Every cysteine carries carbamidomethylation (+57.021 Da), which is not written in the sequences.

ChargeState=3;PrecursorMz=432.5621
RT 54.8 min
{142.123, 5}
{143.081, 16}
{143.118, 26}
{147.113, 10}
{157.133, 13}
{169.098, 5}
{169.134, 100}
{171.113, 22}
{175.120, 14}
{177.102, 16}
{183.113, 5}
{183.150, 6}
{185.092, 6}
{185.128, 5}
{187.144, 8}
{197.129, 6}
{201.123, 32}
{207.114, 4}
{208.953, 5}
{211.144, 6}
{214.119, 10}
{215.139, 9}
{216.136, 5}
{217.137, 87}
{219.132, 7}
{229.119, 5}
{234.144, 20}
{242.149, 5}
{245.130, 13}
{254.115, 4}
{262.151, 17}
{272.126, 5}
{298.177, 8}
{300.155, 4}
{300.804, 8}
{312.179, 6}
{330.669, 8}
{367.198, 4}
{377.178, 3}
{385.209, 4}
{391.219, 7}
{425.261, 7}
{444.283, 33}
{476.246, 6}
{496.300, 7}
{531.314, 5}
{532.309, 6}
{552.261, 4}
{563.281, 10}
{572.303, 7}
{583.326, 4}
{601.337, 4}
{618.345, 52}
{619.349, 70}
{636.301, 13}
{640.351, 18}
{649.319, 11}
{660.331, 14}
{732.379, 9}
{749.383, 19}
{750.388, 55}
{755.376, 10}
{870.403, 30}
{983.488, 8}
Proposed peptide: VAAALDDGSALHR (99%)
Chemical formula: C54H90N18O19
Matched intensity: 18%
Backbone bonds with an ion: 11 of 12
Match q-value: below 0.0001
Protein match: Thymidine phosphorylase (Tymp, Q5FVR2)
Residues: 323-335
Organism: Rattus norvegicus
Precursor neutral mass: 1294.664 Da
Order not fixed by the main ion series: V1-A2
Identified fragments:
175.120	y1
312.179	y2
425.261	y3
496.300	y4
583.326	y5
640.351	y6
755.376	y7
870.403	y8
983.488	y9
563.281	y11(2+)
171.113	b2
242.149	b3
143.118	a2
Probably co-isolated: IMSSPLSK (2+), giving y1 147.113, y2 234.144, b2 245.130, y4 444.283, y5 531.314, y6 618.345, y7 749.383

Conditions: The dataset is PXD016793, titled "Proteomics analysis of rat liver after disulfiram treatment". Source species: Rattus norvegicus. Recorded for this sample: strain: Sprague-Dawley; material: liver; treatment: none (standard diet alone); dose: 0 mg/kg body weight; medium: standard diet; time: 12 weeks. Proteolytic enzyme: trypsin. Fragment spectra were generated by HCD and measured on Q Exactive.